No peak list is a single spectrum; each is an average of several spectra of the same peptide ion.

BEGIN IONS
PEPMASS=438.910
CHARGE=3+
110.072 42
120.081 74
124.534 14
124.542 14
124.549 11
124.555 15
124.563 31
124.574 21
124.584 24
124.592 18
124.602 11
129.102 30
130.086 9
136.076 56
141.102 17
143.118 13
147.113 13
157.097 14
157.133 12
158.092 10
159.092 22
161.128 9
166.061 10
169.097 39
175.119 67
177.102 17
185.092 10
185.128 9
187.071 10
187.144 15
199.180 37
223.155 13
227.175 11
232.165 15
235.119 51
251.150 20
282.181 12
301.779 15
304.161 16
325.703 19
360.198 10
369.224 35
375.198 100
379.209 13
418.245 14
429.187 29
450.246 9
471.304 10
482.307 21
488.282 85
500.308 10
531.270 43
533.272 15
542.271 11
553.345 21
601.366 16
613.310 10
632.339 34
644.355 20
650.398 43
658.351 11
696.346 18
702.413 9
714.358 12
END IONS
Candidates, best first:
- YQHLATLLAER: 0.99
Modifications: none
Formula: C59H95N17O17
Explained intensity: 34%
Backbone bonds with an ion: 8 of 10
Protein's organism: Escherichia coli
Order not shown by the fragments: Y1-H3
Fragment matches: 110.072 is H immonium, 136.076 is Y immonium, 158.092 is y1-NH3, 175.119 is y1, 304.161 is y2, 375.198 is y3, 379.209 is internal QHL, 429.187 is b3, 450.246 is internal QHLA, 488.282 is y4, 542.271 is b4, 601.366 is y5, 613.310 is b5, 696.346 is b6-H2O, 702.413 is y6, 714.358 is b6

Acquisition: Material from Escherichia coli was analysed. How were the ions fragmented? By HCD.